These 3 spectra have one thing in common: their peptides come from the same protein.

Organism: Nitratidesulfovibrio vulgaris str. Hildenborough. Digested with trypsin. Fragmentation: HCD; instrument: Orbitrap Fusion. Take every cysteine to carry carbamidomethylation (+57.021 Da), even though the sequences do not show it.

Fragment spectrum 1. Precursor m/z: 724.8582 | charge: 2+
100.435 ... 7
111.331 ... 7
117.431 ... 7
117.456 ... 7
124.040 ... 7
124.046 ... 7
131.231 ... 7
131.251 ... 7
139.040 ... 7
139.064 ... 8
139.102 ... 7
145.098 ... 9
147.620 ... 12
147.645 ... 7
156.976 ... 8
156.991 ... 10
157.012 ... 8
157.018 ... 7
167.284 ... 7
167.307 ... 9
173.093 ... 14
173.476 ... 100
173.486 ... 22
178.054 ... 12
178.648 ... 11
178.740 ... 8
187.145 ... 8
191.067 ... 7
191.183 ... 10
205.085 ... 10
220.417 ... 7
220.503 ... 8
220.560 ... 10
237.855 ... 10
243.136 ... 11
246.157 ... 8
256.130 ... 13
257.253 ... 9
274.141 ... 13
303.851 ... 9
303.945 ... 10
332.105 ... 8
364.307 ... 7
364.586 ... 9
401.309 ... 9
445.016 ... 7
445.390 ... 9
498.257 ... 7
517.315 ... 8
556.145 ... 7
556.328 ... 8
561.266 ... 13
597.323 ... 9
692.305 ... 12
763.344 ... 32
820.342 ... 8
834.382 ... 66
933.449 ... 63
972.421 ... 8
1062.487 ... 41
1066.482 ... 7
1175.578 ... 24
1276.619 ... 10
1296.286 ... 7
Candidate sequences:
1. TATLEVAAMADEAR, probability 99%
Assignments: 246.157 is y2, 561.266 is y5, 692.305 is y6, 763.344 is y7, 834.382 is y8, 933.449 is y9, 1062.487 is y10, 1175.578 is y11, 1276.619 is y12, 173.093 is b2, 274.141 is b3, 256.130 is b3-H2O, 498.257 is b5-H2O, 597.323 is b6-H2O, 145.098 is a2

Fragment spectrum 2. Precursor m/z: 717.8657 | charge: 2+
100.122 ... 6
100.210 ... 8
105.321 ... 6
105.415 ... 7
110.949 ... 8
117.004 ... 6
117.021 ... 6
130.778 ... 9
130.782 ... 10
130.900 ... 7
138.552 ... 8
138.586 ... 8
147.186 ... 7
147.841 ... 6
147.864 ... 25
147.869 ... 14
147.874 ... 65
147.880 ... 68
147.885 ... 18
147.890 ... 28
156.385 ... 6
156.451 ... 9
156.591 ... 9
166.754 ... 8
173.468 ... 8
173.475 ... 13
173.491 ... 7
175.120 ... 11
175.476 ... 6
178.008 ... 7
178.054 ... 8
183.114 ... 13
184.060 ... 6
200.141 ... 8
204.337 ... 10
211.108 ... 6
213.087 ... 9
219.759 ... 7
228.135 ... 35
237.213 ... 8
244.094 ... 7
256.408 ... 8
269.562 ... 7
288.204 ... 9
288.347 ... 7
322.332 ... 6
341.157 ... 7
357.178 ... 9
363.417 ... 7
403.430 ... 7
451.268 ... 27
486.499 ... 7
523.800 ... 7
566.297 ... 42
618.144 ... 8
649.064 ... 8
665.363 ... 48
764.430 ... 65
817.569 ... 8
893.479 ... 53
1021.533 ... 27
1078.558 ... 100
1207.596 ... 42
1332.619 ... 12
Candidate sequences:
1. LNEGQEVVDYLR, probability 99%
Assignments: 175.120 is y1, 288.204 is y2, 451.268 is y3, 566.297 is y4, 665.363 is y5, 764.430 is y6, 893.479 is y7, 1021.533 is y8, 1078.558 is y9, 1207.596 is y10, 228.135 is b2, 357.178 is b3, 211.108 is b2-NH3, 200.141 is a2, 244.094 is int. NE

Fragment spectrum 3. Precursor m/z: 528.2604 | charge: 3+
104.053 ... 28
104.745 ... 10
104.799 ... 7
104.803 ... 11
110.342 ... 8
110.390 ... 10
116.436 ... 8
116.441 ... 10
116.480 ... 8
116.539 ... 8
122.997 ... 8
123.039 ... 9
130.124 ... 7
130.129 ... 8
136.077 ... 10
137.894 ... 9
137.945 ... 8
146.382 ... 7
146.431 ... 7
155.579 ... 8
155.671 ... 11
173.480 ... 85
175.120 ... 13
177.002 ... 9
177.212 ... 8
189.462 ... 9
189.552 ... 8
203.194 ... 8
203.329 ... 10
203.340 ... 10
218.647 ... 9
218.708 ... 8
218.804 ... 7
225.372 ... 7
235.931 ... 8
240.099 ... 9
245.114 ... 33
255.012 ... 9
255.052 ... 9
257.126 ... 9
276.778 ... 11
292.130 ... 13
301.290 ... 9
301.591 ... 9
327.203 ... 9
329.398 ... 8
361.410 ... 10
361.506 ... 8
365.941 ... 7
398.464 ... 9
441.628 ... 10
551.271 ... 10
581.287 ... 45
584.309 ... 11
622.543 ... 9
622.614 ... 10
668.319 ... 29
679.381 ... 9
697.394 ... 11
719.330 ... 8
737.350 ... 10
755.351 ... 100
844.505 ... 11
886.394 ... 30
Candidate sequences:
1. VVQQELMSSGWYR, probability 99%
Assignments: 175.120 is y1, 581.287 is y4, 668.319 is y5, 755.351 is y6, 886.394 is y7, 327.203 is b3, 584.309 is b5, 697.394 is b6, 679.381 is b6-H2O, 104.053 is imm. M, 136.077 is imm. Y

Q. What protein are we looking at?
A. GMP synthase [glutamine-hydrolyzing] (guaA, Q72D86).

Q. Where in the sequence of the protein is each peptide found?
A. TATLEVAAMADEAR (151-164), LNEGQEVVDYLR (258-269), VVQQELMSSGWYR (420-432).

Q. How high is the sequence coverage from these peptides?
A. Coverage: 39 of 515 residues, 8%.